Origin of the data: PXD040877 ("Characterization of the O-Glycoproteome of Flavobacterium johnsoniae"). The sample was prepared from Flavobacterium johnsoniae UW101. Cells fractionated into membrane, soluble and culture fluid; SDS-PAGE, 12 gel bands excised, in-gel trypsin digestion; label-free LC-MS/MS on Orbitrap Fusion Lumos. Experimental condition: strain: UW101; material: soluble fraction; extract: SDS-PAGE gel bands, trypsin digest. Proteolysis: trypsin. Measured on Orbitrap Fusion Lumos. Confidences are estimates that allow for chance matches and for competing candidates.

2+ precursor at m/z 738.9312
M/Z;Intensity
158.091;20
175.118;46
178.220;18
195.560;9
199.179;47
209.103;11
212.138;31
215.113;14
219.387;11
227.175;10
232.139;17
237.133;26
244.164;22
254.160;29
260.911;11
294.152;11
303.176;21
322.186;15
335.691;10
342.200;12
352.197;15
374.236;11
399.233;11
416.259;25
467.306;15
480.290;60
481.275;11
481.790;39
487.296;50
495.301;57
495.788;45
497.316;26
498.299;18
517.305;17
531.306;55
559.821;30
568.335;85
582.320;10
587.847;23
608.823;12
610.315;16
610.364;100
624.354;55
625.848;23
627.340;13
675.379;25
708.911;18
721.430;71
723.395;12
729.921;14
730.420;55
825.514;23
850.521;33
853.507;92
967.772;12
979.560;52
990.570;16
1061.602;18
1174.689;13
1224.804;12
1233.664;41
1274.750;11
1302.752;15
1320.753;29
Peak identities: y1+ +R = 175.118, y2+ +G = 232.139, y3+ +A = 303.176, y4+ +L = 416.259, y5+ +A = 487.296, y6+ +H = 624.354, y8+ +IL = 850.521, y9+ +E = 979.560, y10++ +R = 568.335, y11++ +D = 625.848, b2+ +LI = 227.175, b3+ +D = 342.200, b4+ +R = 498.299, b5+ +E = 627.340, b7+ +IL = 853.507, b8+ +H = 990.570, b8++ = 495.788, b9+ +A = 1061.602, b9++ = 531.306, b10+ +L = 1174.689, b10++ = 587.847, b12+ +AG = 1302.752, y1-NH3+ = 158.091, y2-NH3+ = 215.113, y4-NH3+ = 399.233, y10-NH3++ = 559.821, y11-NH3+ = 1233.664, b4-H2O+ = 480.290, b4-NH3+ = 481.275, b5-NH3+ = 610.315, b6-NH3+ = 723.395, a2+ = 199.179, a7+ = 825.514, a12+ = 1274.750, parent-H2O++ = 729.921, parent-NH3++ = 730.420, internal HA = 209.103, internal LHA = 322.186
Proposed peptide: LIDREILHALAGR
Match confidence: 0.99
Not ruled out: none close
PTMs: none | Precursor error: -6.4 ppm | Intensity explained: 64% | Bond coverage: 10 of 12 | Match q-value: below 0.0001 | Source protein: Polyphosphate kinase (ppk, A5FB84) | Residues: 513-525